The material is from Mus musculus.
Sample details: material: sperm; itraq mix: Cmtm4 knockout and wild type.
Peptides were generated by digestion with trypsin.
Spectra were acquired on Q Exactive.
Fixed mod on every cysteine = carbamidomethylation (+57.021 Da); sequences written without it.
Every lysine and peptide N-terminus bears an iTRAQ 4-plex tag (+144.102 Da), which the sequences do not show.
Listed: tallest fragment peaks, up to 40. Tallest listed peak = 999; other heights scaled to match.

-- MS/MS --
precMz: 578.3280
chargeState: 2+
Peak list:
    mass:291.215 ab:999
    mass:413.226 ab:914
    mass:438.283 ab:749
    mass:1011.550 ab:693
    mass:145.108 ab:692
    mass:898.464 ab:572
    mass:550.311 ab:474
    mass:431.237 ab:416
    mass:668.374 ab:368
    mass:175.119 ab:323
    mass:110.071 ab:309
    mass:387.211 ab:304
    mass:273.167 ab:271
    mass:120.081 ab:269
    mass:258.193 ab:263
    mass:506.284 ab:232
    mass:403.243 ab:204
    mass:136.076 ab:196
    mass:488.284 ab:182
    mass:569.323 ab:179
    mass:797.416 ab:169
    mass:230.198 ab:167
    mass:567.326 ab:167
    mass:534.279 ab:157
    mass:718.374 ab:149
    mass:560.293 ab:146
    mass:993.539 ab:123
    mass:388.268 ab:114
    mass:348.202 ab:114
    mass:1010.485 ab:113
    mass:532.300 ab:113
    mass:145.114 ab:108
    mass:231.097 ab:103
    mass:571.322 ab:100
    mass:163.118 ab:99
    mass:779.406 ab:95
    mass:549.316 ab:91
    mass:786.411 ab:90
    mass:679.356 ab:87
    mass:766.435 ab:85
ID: LTETEFK [very high, 99%]
Modifications: only the fixed ones; Precursor mass error: -1.1 ppm; Explained intensity: 48%; Bond coverage: 6 of 6; Protein's organism: Mus musculus
What each peak is: y1 (291.215), y2 (438.283), y3 (567.326), y4 (668.374), y5 (797.416), y6 (898.464), b1 (258.193), b3 (488.284), b5 (718.374), y3-H2O (549.316), y5-H2O (779.406), b4-H2O (571.322), a1 (230.198), prec-H2O²⁺ (569.323), int(TE) (231.097), Imm-F (120.081), whole tag (145.108)